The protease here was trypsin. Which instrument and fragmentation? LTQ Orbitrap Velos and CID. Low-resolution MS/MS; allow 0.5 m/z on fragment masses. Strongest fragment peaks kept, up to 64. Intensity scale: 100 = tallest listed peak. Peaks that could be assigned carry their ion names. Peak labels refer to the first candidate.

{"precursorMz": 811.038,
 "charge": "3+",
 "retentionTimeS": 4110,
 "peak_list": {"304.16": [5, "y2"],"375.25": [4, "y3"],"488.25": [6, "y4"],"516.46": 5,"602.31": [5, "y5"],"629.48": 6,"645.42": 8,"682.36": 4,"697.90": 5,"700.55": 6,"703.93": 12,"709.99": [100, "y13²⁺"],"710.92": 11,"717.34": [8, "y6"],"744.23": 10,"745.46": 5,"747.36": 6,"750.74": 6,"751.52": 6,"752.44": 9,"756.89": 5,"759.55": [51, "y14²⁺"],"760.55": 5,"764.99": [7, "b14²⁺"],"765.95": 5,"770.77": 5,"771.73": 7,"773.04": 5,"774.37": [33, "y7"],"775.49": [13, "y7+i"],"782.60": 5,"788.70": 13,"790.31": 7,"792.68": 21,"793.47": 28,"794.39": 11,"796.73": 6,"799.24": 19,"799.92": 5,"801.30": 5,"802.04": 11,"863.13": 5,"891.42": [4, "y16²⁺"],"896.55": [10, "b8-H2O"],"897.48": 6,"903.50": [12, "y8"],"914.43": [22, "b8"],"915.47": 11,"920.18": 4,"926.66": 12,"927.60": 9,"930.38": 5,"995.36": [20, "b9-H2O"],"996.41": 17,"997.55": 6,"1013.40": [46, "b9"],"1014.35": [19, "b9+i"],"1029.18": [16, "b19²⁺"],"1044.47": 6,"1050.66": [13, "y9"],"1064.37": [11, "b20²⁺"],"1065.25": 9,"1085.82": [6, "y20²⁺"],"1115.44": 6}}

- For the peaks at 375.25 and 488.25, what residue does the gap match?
  Between the peaks lies a gap of 113.00, matching leucine or isoleucine (L/I), for which the residue mass is 113.08.

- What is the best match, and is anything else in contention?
  FNSDDATYVPISAFEGDNIAER, secure

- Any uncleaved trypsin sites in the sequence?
  None present.

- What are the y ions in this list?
  y2, y3, y4, y5, y6, y7, y8, y9, y13, y14, y16 and y20.

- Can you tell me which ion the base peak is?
  The ion y13²⁺ accounts for m/z 709.99: the last 13 residues (PISAFEGDNIAER), charge 2+.

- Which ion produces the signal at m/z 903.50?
  The ion observed at m/z 903.50 is y8. It represents the last 8 residues (EGDNIAER), charge 1+.